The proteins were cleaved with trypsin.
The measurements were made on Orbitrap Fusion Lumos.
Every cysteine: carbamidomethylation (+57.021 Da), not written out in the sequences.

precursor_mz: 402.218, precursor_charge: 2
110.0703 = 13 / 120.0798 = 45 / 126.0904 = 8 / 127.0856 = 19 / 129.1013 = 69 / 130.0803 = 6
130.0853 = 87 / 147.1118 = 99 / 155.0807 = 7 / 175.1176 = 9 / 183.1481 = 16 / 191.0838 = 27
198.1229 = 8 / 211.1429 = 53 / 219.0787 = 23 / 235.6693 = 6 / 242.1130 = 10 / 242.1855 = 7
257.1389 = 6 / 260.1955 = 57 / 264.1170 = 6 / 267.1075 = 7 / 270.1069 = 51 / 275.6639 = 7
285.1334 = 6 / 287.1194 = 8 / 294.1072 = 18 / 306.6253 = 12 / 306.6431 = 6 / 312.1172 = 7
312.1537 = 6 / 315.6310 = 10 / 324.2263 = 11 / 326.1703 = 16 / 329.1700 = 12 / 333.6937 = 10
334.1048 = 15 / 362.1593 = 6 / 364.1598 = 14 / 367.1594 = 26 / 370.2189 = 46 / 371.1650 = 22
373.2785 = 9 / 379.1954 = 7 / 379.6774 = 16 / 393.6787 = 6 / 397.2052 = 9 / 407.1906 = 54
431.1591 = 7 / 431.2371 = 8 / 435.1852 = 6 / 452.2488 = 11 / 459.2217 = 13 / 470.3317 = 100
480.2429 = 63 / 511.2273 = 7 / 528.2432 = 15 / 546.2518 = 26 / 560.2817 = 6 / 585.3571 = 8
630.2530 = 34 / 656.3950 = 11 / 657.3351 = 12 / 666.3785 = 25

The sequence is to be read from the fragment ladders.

Precursor: m/z 402.218; charge: 2+; neutral mass: 802.421 Da.

y series read C-terminus first; origin at water plus a proton (19.018):
y1 147.1118: +128.0940 = K
y2 260.1955: +113.0837 = L/I
y3 373.2785: +113.0830 = L/I
y4 470.3317: +97.0532 = P
y5 585.3571: +115.0254 = D
y6 656.3950: +71.0379 = A
Interval from the last y ion to the full peptide (MH+): 147.03 = M(+15.99)

Beginning at a proton (1.007), read the b ions from the N-terminus:
b2 219.0787: +218.0714 = a gap, perhaps A + M(+15.99), or M + S
b3 334.1048: +115.0261 = D
b4 431.1591: +97.0543 = P
Interval from the last b ion to the full peptide (MH+ less H2O): 354.26 = an open gap

matched_peptide = M[Oxidation]ADPLIK; calculated_mass = 802.426 Da. The mass differences alone cannot distinguish L from I.

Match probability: 99%
Ions assigned: 129.1013 y1-H2O, 130.0853 y1-NH3, 147.1118 y1, 155.0807 b2-CH4SO, 191.0838 a2, 219.0787 b2, 235.6693 y4^2, 242.1855 y2-H2O, 260.1955 y2, 270.1069 b3-CH4SO, 324.2263 internal PLI, 326.1703 internal DPL, 334.1048 b3, 367.1594 b4-CH4SO, 370.2189 parent-CH4SO^2, 373.2785 y3, 397.2052 internal ADPL, 431.1591 b4, 470.3317 y4, 480.2429 b5-CH4SO, 585.3571 y5, 656.3950 y6